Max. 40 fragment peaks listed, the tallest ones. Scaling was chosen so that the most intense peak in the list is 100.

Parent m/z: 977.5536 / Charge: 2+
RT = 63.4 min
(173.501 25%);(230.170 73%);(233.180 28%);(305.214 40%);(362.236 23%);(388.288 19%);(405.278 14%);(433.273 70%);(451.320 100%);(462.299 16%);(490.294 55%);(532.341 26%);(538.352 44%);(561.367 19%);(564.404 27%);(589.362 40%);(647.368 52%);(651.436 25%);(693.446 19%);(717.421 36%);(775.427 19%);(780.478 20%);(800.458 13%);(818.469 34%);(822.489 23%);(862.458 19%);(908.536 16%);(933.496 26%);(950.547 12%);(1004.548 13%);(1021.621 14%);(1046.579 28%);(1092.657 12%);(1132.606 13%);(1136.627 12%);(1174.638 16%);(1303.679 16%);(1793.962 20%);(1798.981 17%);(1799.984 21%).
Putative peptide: [TMTpro]-GQVQTWQEELK[TMTpro] 90%
Modifications: a TMTpro tag on the N-terminus and a TMTpro tag on K11; Error: +5.6 ppm; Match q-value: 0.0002; Neutral mass: 1953.093 Da; Order not fixed by the main ion series: none
Fragment matches:
305.214,whole tag
362.236,b_1
451.320,y_1
462.299,a_2
490.294,b_2
561.367,a_3
564.404,y_2
589.362,b_3
693.446,y_3
717.421,b_4
800.458,b_5-H2O
818.469,b_5
822.489,y_4
950.547,y_5
1004.548,b_6
1132.606,b_7
1136.627,y_6

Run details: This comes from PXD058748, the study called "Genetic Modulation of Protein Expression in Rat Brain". Material from Rattus norvegicus was analysed. The sample: material: whole brain. Digestion of the proteins employed trypsin. The spectra come from Orbitrap Fusion, and fragmentation was by HCD.